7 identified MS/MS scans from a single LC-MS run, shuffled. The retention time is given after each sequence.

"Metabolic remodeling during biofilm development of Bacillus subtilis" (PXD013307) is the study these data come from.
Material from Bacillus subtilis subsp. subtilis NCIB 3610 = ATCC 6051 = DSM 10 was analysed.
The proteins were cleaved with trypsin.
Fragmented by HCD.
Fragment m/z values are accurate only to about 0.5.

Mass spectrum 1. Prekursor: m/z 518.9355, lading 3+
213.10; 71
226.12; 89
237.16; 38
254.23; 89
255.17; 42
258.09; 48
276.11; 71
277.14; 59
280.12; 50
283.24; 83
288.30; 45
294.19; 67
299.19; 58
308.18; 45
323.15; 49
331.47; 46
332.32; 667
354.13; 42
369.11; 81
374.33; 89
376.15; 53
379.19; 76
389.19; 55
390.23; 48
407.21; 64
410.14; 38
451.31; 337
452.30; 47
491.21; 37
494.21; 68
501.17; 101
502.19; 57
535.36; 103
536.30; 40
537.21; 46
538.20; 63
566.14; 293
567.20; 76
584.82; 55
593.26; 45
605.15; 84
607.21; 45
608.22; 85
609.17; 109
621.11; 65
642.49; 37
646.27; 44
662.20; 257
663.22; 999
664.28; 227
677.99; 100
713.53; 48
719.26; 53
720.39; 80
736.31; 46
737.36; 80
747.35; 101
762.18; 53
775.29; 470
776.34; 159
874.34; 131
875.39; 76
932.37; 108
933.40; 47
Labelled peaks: y_3 +YLR 451.31 | y_3(2+) 226.12 | y_4 +D 566.14 | y_5 +P 663.22 | y_5(2+) 332.32 | y_8 +GLV 932.37 | y_9(2+) +H 535.36 | y_10(2+) +V 584.82 | y_12(2+) +AD 677.99 | b_4-H2O 369.11 | b_6-H2O 605.15 | b_7-H2O 662.20 | b_8-H2O 775.29 | b_9-H2O 874.34 | y_3 isotope 452.30 | y_4 isotope 567.20 | y_5 isotope 664.28 | b_8-H2O isotope 776.34 | y_8 isotope 933.40
Possible sequences:
1. EAADVHGLVPDYLR	secure, 99%
Elution time: 40.7 minutes

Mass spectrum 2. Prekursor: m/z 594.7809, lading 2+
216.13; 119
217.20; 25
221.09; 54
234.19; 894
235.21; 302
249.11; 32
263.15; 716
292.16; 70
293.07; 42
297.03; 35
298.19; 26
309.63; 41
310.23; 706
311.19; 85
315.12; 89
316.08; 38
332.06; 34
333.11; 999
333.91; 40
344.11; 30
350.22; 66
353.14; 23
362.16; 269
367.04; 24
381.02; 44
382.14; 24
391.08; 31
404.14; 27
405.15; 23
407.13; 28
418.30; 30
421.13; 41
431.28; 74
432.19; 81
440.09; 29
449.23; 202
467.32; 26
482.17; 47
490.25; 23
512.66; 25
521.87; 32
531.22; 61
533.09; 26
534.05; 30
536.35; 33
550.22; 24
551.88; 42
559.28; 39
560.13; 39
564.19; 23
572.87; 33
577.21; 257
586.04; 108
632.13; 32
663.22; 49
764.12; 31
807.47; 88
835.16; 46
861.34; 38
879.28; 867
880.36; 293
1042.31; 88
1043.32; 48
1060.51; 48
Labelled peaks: y_2 +YK 310.23 | b_2 +TF 249.11 | b_4 +RE 534.05 | b_5 +E 663.22 | b_7 +TD 879.28 | b_8 +Y 1042.31 | y_2-H2O 292.16 | y_3-H2O 407.13 | b_7-H2O 861.34 | a_2 221.09 | p-H2O(2+) 586.04 | b_7 isotope 880.36 | b_8 isotope 1043.32
Possible sequences:
1. TFREETDYK	secure, 99%
Elution time: 18.6 minutes

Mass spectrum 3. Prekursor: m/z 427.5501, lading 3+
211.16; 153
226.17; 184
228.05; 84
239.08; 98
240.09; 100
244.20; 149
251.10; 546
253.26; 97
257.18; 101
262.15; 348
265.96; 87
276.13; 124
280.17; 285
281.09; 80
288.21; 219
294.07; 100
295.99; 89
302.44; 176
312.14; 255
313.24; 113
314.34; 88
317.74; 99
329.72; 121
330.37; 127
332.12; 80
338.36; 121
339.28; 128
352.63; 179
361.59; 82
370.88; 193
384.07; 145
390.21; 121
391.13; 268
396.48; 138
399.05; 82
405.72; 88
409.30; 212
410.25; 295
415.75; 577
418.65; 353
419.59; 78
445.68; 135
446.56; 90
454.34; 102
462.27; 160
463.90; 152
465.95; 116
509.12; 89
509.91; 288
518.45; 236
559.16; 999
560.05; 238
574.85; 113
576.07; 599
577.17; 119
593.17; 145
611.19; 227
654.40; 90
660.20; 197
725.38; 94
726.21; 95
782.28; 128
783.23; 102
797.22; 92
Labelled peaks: y_2 +SR 262.15 | y_3 +E 391.13 | y_4 +A 462.27 | y_5 +P 559.16 | y_5(2+) 280.17 | y_6 +T 660.20 | y_7 +H 797.22 | y_7(2+) 399.05 | b_2 +QV 228.05 | b_6(2+) 361.59 | b_7(2+) +P 410.25 | b_8(2+) +A 445.68 | y_5 isotope 560.05
Possible sequences:
1. QVQQHTPAESR	secure, 99%
Elution time: 14.5 minutes

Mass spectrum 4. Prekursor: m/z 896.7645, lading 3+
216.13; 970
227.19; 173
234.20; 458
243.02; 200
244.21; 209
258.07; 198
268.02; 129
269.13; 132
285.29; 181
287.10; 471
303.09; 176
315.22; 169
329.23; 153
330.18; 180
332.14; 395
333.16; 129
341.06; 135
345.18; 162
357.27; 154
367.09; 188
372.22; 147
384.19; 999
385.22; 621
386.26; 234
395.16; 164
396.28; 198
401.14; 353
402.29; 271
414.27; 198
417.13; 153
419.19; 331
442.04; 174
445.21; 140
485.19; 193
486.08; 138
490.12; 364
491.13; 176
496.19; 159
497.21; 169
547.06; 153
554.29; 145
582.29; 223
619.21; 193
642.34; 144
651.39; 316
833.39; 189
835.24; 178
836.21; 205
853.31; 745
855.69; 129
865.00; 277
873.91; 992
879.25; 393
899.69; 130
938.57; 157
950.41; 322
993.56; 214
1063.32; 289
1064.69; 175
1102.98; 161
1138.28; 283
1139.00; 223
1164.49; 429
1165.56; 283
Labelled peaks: y_2 +SK 234.20 | y_4 +GQ 419.19 | y_5 +A 490.12 | y_6 +E 619.21 | y_8 +SE 835.24 | y_9 +D 950.41 | y_10 +I 1063.32 | y_11 +T 1164.49 | y_12(2+) +H 651.39 | y_16(2+) 873.91 | y_20(2+) 1102.98 | y_21(2+) +A 1138.28 | b_4 414.27 | b_5 +A 485.19 | y_3-NH3 345.18 | b_4-H2O 396.28 | b_6-H2O 554.29 | a_3 258.07 | y_11 isotope 1165.56
Possible sequences:
1. VVSQASNQEPAYIHTIDSEEAGQSK	secure, 99%
Elution time: 31.8 minutes

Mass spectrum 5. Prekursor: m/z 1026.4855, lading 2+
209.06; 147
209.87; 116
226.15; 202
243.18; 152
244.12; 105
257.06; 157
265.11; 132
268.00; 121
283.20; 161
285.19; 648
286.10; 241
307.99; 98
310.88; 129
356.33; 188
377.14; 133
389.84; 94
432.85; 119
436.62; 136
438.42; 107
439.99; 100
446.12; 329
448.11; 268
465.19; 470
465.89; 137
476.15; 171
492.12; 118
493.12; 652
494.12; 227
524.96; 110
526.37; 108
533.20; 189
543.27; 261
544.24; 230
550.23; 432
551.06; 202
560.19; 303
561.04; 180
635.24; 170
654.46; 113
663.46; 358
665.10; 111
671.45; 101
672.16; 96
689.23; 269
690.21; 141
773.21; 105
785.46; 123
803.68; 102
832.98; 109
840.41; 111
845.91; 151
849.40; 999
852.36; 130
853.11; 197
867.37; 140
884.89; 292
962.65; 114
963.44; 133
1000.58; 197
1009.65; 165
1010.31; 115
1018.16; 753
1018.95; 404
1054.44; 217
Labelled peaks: y_4 446.12 | y_5 +N 560.19 | y_6 +E 689.23 | y_7 +Y 852.36 | b_3 +NGL 285.19 | b_5 +AH 493.12 | b_6 +G 550.23 | b_7 +L 663.46 | b_3-NH3 268.00 | b_5-NH3 476.15 | b_6-NH3 533.20 | a_5 465.19 | a_7 635.24 | a_3 or y_2-H2O 257.06 | b_5 isotope 494.12 | b_6 isotope 551.06 | y_6 isotope 690.21
Possible sequences:
1. NGLAHGLTC(+57.02)EFYENGNKK	secure, 99%
Elution time: 30.8 minutes

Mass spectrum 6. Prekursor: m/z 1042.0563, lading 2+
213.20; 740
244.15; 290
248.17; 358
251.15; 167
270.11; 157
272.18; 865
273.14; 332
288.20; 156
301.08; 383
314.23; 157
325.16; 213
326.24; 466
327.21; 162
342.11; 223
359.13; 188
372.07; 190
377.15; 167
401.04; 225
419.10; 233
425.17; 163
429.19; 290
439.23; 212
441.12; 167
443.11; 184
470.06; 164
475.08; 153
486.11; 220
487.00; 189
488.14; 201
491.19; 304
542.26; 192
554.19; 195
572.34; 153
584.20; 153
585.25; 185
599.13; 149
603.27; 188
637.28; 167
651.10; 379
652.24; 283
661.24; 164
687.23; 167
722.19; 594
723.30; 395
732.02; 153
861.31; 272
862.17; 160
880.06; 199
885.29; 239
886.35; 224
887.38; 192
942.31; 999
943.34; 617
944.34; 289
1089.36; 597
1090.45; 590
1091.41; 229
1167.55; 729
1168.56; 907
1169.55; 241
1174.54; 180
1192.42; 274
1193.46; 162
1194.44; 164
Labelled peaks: y_3 +IMR 419.10 | y_5 +LE 661.24 | y_7 +SH 885.29 | y_8 +G 942.31 | y_10 +PQ 1167.55 | y_10(2+) 584.20 | b_2 +IV 213.20 | b_3 +I 326.24 | b_4 +L 439.23 | b_5 +D 554.19 | b_6-H2O 637.28 | y_8 isotope 943.34
Possible sequences:
1. IVILDTFNPQGSHLEIMR	secure, 99%
Elution time: 52.3 minutes

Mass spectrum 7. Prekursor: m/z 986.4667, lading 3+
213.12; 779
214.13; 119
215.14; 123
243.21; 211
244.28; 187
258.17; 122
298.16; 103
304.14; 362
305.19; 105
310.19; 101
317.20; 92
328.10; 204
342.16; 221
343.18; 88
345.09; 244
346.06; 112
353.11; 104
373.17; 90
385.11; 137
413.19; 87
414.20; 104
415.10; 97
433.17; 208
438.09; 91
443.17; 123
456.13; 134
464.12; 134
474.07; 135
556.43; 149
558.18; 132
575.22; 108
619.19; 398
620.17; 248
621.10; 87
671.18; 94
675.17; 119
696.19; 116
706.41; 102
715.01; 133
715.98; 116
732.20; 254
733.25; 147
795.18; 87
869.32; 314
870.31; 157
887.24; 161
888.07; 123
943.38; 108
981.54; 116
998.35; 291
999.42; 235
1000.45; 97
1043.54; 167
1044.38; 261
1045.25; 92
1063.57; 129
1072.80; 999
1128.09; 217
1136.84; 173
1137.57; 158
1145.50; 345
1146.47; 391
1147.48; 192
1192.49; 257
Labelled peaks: y_2 +ER 304.14 | y_3 +E 433.17 | y_4 +W 619.19 | y_4(2+) 310.19 | y_5 +I 732.20 | y_6 +H 869.32 | y_7 +E 998.35 | y_8 +F 1145.50 | y_14(2+) 887.24 | y_17(2+) +PSE 1043.54 | b_2 +VL 213.12 | b_3 +E 342.16 | b_4 +T 443.17 | b_5 +D 558.18 | y_5 isotope 733.25 | y_6 isotope 870.31 | y_7 isotope 999.42
Possible sequences:
1. VLETDQEGPSEANDTLLFEHIWEER	secure, 99%
Elution time: 54.1 minutes